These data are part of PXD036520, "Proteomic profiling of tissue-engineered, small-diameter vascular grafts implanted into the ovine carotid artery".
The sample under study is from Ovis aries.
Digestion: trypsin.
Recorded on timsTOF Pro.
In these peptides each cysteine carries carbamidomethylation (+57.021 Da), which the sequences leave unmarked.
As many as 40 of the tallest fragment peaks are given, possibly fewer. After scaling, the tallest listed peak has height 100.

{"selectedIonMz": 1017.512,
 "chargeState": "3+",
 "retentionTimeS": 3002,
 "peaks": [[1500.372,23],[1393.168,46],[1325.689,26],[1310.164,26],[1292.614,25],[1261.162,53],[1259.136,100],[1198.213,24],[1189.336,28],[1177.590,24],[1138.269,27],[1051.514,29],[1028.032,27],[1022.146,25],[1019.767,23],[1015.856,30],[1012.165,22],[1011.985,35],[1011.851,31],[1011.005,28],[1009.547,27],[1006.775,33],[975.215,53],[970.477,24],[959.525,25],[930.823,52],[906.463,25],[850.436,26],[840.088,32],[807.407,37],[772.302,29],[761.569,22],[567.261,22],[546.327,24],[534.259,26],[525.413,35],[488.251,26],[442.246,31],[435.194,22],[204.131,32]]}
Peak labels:
ion	m/z
y2+	204.13
b4+	435.19
b5+	534.26
y6+	546.33
y25+++	906.46
prec-NH3+++	1011.85
y19++	1028.03
y22++	1177.59
y23++	1259.14
Peptide call: DFATVYVEAIKDSGRDYVAQFEASALGK
Match probability: 60%